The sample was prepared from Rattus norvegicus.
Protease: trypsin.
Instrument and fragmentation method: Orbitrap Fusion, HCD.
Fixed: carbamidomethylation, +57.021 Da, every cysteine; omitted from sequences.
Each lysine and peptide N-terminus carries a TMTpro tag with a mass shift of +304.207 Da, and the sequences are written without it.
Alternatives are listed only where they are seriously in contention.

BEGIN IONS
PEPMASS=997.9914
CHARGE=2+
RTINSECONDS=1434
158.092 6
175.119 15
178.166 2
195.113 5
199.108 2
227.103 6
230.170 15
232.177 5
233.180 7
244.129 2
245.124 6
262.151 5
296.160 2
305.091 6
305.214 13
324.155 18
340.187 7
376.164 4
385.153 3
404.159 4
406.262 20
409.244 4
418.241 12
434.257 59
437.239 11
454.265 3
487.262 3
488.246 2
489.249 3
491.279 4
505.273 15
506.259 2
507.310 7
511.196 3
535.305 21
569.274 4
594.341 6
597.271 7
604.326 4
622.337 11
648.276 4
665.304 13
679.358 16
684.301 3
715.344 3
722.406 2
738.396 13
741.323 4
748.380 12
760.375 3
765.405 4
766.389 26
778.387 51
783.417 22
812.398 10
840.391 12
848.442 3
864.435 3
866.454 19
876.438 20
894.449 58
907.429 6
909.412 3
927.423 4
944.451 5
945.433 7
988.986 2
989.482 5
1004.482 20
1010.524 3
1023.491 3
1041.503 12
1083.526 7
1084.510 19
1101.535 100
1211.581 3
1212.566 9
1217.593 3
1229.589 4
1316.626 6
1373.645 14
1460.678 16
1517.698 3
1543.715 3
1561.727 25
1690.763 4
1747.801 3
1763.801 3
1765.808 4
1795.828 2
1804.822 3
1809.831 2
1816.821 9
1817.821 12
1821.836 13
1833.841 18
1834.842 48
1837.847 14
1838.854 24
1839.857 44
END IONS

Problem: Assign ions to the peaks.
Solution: y1-NH3 158.09, y1 175.12, internal PP 195.11, internal PE-CO 199.11, internal PE 227.10, internal SGV 244.13, y2-NH3 245.12, y2 262.15, internal CSG 305.09, cleaved tag 305.21, internal PPE 324.16, internal PEL 340.19, internal CSGV 404.16, a1 406.26, y4 418.24, b1 434.26, internal PPEL 437.24, y5-H2O 487.26, y5-NH3 488.25, y5 505.27, a2 507.31, b2 535.31, a3 594.34, internal PPELC 597.27, b3-H2O 604.33, b3 622.34, y6-NH3 648.28, y6 665.30, b4 679.36, internal PPELCS 684.30, a5 738.40, b5-H2O 748.38, y7-H2O 760.38, b5 766.39, y7 778.39, a6 866.45, b6-H2O 876.44, b6 894.45, y8 907.43, prec-H2O^2+ 988.99, prec-NH3^2+ 989.48, y9 1004.48, y10-H2O 1083.53, y10-NH3 1084.51, y10 1101.54, y11-H2O 1211.58, y11-NH3 1212.57, b9 1217.59, y11 1229.59, y12 1316.63, y13 1373.65, y14 1460.68, y15-H2O 1543.72, y15 1561.73

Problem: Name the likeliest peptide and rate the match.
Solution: ETSGSQPPELCSGVSR (confidence 0.99)